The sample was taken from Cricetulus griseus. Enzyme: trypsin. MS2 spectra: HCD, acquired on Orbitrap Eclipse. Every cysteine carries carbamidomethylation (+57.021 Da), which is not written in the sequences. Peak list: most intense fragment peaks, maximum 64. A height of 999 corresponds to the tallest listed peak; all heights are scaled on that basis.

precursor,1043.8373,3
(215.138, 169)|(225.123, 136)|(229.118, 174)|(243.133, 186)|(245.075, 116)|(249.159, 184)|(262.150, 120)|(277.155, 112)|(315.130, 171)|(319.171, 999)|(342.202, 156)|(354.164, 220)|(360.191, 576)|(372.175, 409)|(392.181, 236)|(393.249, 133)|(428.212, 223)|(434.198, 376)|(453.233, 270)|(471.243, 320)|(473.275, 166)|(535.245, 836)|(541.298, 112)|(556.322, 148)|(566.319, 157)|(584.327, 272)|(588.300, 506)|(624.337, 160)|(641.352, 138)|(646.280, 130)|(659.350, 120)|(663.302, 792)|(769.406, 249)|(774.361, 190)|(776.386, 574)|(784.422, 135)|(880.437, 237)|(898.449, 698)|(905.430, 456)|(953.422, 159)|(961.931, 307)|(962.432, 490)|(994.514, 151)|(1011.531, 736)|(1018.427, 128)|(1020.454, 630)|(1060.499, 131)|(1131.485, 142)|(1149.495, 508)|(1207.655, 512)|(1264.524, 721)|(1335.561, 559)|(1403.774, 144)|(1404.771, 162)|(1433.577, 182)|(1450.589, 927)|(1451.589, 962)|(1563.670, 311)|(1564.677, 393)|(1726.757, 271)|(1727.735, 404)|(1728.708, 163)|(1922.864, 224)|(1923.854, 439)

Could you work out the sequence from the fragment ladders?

Precursor m/z 1043.8373, charge 3+, neutral mass 3128.490 Da.

Here is the y series, read from the C-terminus and starting from water plus a proton (19.018):
y2 262.150: +243.132 = possibly D + K, or R + S
y3 319.171: +57.021 = G
y4 434.198: +115.027 = D
y5 535.245: +101.047 = T
y6 663.302: +128.057 = Q
y7 776.386: +113.084 = L/I
y8 905.430: +129.044 = E
y9 1020.454: +115.024 = D
y10 1149.495: +129.041 = E
y11 1264.524: +115.029 = D
y12 1335.561: +71.037 = A
y13 1450.589: +115.028 = D
y14 1563.670: +113.081 = L/I
y ion 1922.864: +359.194 = an unassigned stretch
Step from the final y ion to the whole peptide (MH+): 1206.63 = an unassigned stretch

Series: b; read from: N-terminus; start: a proton (1.007):
b2 243.133: +242.126 = possibly E + L/I, or K + N
b3 372.175: +129.042 = E
b4 471.243: +99.068 = V
b5 584.327: +113.084 = L/I
b6 641.352: +57.025 = G
b7 769.406: +128.054 = Q
b8 898.449: +129.043 = E
b9 1011.531: +113.082 = L/I
b11 1207.655: +196.124 = possibly P + V
b13 1403.774: +196.119 = possibly P + V

The complement of y 1563.670 lies 163.06 from b 1403.774: Y

What the steps support is (242.126 Da)EVLGQEL(196.124 Da)(196.119 Da)YLDADEDELQTDG(243.132 Da); they leave the rest open. Any L could be I.

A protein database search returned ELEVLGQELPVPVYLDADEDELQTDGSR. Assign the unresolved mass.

The gap of 242.126 is EL, calculated 242.127.
The gap of 196.124 is PV, calculated 196.121.
The gap of 196.119 is PV, calculated 196.121.
The gap of 243.132 is SR, calculated 243.133.
The peptide's calculated mass is 3128.504 Da.

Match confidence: secure
Interpreted peaks: 262.150 is y2, 319.171 is y3, 434.198 is y4, 535.245 is y5, 663.302 is y6, 776.386 is y7, 905.430 is y8, 1020.454 is y9, 1149.495 is y10, 1264.524 is y11, 1335.561 is y12, 1450.589 is y13, 1563.670 is y14, 1922.864 is y17, 961.931 is y17^2+, 243.133 is b2, 372.175 is b3, 471.243 is b4, 584.327 is b5, 641.352 is b6, 769.406 is b7, 898.449 is b8, 1011.531 is b9, 1207.655 is b11, 1403.774 is b13, 646.280 is y6-NH3, 1131.485 is y10-H2O, 953.422 is y17-NH3^2+, 225.123 is b2-H2O, 354.164 is b3-H2O, 453.233 is b4-H2O, 566.319 is b5-H2O, 880.437 is b8-H2O, 994.514 is b9-NH3, 215.138 is a2, 229.118 is internal EV, 245.075 is internal DE, 249.159 is internal YL-CO, 277.155 is internal YL, 315.130 is internal GQE, 342.202 is internal LEV, 360.191 is internal PVY, 392.181 is internal YLD, 393.249 is internal PVPV, 428.212 is internal LGQE, 473.275 is internal PVYL, 588.300 is internal PVYLD, 962.432 is y17^2+ M+1, 1404.771 is b13 M+1, 1451.589 is y13 M+1, 1564.677 is y14 M+1, 1923.854 is y17 M+1